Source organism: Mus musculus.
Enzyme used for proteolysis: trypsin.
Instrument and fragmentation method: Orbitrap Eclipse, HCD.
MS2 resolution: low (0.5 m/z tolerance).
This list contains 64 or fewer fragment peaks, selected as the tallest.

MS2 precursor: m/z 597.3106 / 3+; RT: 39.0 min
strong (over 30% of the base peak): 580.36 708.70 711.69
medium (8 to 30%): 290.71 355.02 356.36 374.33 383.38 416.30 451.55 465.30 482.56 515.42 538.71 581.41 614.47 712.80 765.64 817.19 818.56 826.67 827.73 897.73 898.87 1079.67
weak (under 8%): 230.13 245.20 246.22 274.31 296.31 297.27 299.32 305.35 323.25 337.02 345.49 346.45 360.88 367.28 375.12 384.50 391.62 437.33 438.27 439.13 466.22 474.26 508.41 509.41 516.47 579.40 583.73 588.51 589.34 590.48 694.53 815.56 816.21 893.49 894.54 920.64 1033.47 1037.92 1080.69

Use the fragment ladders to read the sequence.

Converting the precursor at m/z 597.3106 (3+) to neutral mass gives 1788.910 Da.

y ions, from the C-terminus, starting at water plus a proton (19.018):
y(n) 345.49: +326.47 = a gap consistent with Y + Y
y(n) 416.30: +70.81 = A
y(n) 515.42: +99.12 = V
y(n) 614.47: +99.05 = V
y(n) 711.69: +97.22 = P
y(n) 826.67: +114.98 = D
y(n) 897.73: +71.06 = A
How far from the last y ion to MH+? 892.19 = a gap consistent with K(+304.21) + R, after taking off the terminal +304.21

The b series is read from the N-terminus and starts from a proton (1.007):
b1 465.30: +464.29 = C(+57.02) with the terminal +304.21
b2 580.36: +115.06 = D
b3 708.70: +128.34 = Q
b4 765.64: +56.94 = G
b5 893.49: +127.85 = Q
b(n) 1079.67: +186.18 = a gap consistent with W, or A + D, or E + G, or S + V

Together the steps give [+304.2071]-C[+57.0215]DQGQADPVVA<326.47>, with each open stretch written as its mass.

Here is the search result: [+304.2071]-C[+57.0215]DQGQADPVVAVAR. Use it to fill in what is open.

- VAR: calculated 326.207, observed 326.47
The peptide's calculated mass is 1788.911 Da.

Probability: 99%
Peaks accounted for: y3 = 345.49, y4 = 416.30, y5 = 515.42, y6 = 614.47, y7 = 711.69, y7²⁺ = 356.36, y8 = 826.67, y9 = 897.73, b1 = 465.30, b2 = 580.36, b3 = 708.70, b3²⁺ = 355.02, b4 = 765.64, b4²⁺ = 383.38, b5 = 893.49, b7 = 1079.67, a1 = 437.33, b1 isotope = 466.22, y5 isotope = 516.47, b2 isotope = 581.41, y7 isotope = 712.80, b5 isotope = 894.54, b7 isotope = 1080.69